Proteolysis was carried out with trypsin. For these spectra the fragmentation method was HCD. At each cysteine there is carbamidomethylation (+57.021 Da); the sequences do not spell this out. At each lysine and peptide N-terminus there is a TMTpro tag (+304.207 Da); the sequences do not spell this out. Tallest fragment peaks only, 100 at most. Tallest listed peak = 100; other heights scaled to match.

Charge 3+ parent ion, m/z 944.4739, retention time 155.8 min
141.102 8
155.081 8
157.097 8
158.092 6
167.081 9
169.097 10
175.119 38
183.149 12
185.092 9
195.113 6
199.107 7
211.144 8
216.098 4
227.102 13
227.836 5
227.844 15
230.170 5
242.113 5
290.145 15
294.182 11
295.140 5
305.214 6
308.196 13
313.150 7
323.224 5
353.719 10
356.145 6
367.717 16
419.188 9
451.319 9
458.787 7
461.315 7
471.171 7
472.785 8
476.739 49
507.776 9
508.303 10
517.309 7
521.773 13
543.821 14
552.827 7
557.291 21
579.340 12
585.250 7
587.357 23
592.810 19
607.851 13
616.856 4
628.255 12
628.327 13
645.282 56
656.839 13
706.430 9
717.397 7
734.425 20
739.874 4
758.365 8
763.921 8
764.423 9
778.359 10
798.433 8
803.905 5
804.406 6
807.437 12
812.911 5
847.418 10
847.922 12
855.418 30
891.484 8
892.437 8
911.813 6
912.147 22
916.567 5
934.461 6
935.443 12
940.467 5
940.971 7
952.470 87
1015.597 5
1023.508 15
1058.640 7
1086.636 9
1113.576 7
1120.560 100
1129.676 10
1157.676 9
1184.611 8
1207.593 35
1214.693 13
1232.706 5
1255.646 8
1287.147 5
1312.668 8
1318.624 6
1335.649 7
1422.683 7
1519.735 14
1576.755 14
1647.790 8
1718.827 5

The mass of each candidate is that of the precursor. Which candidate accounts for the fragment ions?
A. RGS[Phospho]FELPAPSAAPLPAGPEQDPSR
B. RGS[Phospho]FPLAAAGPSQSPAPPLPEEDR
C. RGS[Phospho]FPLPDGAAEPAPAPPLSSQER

B
How many b and y ions does each candidate match? 2 for A, 29 for B and 4 for C.

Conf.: very strong, 99%
Fragment ions:
141.102,PA-CO internal
155.081,GP internal
157.097,PS-CO internal
158.092,y1-NH3
167.081,PS-H2O internal
169.097,PA internal
175.119,y1
183.149,PL-CO internal
185.092,PS internal
195.113,PP internal
199.107,PE-CO internal
211.144,PL internal
216.098,SQ internal
227.102,PE internal
242.113,GPS internal
290.145,y2
294.182,b3-H3PO4++
295.140,PSQ-H2O internal
305.214,intact tag
308.196,PPL internal
313.150,PSQ internal
356.145,PEE internal
367.717,b4-H3PO4++
419.188,y3
461.315,b1
471.171,PEED internal
472.785,b6-H3PO4++
476.739,y8++
508.303,b7-H3PO4++
521.773,b6++
543.821,b8-H3PO4++
557.291,b7++
579.340,b9-H3PO4++
587.357,b3-H3PO4
592.810,b8++
607.851,b10-H3PO4++
628.255,y5-NH3
628.327,b9++
645.282,y5
656.839,b10++
734.425,b4-H3PO4
739.874,b12-H2O++
758.365,y6
763.921,b13-H3PO4++
764.423,b13-H3PO4++ M+1
803.905,b13-H2O++
804.406,b13-H2O++ M+1
807.437,b14-H3PO4++
812.911,b13++
847.418,b14-H2O++
847.922,b14-H2O++ M+1
855.418,y7
891.484,b16-H3PO4++
911.813,precursor-H3PO4+++
934.461,y8-H2O
935.443,y8-NH3
940.467,b16++
940.971,b16++ M+1
952.470,y8
1015.597,b7-H3PO4
1023.508,y9
1086.636,b8-H3PO4
1113.576,b7
1120.560,y10
1157.676,b9-H3PO4
1184.611,b8
1207.593,y11
1214.693,b10-H3PO4
1255.646,b9
1312.668,b10
1318.624,y12-NH3
1335.649,y12
1422.683,y13
1519.735,y14
1576.755,y15
1647.790,y16
1718.827,y17